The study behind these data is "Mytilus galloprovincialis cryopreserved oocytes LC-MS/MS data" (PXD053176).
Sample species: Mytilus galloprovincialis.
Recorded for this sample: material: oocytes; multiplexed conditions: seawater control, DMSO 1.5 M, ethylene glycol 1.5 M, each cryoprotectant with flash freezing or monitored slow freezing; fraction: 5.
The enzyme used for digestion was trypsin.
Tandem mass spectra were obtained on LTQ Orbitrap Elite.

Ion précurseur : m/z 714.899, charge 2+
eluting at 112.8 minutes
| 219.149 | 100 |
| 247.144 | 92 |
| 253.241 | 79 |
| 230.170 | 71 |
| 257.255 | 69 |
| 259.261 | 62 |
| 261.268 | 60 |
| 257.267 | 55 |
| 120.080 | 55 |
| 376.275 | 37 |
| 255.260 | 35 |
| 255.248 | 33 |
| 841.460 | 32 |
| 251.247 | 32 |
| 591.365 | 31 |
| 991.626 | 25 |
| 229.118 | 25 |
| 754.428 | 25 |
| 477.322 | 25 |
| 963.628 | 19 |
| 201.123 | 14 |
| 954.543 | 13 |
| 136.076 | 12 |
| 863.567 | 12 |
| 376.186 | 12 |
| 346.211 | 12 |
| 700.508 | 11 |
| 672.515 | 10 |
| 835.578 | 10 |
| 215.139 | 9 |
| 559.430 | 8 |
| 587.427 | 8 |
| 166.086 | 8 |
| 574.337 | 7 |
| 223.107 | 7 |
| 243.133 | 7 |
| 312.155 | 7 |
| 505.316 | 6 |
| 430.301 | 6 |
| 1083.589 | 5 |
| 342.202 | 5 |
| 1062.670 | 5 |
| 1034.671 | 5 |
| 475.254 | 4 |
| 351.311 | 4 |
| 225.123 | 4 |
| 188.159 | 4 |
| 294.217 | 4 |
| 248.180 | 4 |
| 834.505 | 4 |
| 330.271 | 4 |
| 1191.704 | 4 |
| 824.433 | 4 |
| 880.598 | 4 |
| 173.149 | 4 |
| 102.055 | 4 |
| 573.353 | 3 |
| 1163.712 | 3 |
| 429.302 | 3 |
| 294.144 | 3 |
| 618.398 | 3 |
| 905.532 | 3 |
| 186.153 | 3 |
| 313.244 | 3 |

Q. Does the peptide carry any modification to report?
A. Yep: a TMT 6/10/11-plex tag on K10.

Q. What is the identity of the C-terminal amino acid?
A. K (lysine).

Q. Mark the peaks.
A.
m/z 376.28: y1
m/z 477.32: y2
m/z 591.37: y3
m/z 754.43: y4
m/z 841.46: y5
m/z 954.54: y6
m/z 1083.59: y7
m/z 247.14: b2
m/z 346.21: b3
m/z 475.25: b4
m/z 573.35: y3-H2O
m/z 574.34: y3-NH3
m/z 824.43: y5-NH3
m/z 219.15: a2
m/z 342.20: internal-VEL
m/z 376.19: internal-FVE
m/z 102.06: imm(E)
m/z 120.08: imm(F)
m/z 136.08: imm(Y)
m/z 230.17: intact tag

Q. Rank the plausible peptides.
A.
* VFVELSYNTK(+229.16) (0.99)